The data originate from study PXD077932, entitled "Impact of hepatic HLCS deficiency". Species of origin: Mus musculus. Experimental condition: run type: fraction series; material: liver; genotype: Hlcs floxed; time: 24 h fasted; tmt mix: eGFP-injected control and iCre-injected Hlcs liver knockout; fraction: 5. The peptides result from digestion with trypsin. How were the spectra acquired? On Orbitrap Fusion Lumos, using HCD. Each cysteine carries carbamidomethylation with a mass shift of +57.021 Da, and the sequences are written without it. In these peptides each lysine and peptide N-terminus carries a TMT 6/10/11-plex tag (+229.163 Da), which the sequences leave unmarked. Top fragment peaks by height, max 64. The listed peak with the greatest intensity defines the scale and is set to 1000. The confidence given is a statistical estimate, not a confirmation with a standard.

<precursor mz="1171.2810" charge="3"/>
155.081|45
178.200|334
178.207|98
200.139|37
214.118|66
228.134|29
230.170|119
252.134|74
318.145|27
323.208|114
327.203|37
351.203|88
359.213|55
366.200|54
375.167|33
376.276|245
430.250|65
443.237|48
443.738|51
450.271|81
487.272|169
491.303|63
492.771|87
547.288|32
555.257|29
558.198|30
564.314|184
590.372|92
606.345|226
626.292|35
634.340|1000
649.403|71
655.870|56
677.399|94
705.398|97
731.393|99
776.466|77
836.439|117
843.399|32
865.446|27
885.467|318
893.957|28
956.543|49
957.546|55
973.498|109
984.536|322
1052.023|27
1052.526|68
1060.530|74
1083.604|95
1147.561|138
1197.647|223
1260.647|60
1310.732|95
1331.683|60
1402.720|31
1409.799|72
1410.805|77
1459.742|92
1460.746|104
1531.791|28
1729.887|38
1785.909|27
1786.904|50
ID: EAGFPPGVVNIVPGYGPTAGAAISSHMDVDK - 0.99
Modified residues: only the fixed ones | Chemical formula: C152[13C]8H249N37[15N]2O47S | Theoretical neutral mass: 3510.8223 Da | Mass error: -0.3 ppm | Bond coverage: 24 of 30 | Source protein: Aldehyde dehydrogenase 1A1 (Aldh1a1, P24549) | Residues the ladder does not order: P6-G7, P13-Y15, G16-A19
Fragment matches:
376.28	y1
491.30	y2
590.37	y3
705.40	y4
836.44	y5
973.50	y6
1060.53	y7
1147.56	y8
1260.65	y9
1331.68	y10
1402.72	y11
1459.74	y12
1785.91	y16
1052.02	y19++
359.21	b1
430.25	b2
487.27	b3
634.34	b4
731.39	b5
885.47	b7
984.54	b8
1083.60	b9
1197.65	b10
1310.73	b11
1409.80	b12
606.35	a4
956.54	a8
155.08	PG internal
200.14	NI-CO internal
214.12	VN internal
228.13	NI internal
252.13	PPG internal
318.15	PGY internal
327.20	VNI internal
351.20	PPGV internal
375.17	PGYG internal
450.27	PPGVV internal
564.31	PPGVVN internal
230.17	tag ion
957.55	a8 13C
1410.81	b12 13C
1460.75	y12 13C
1786.90	y16 13C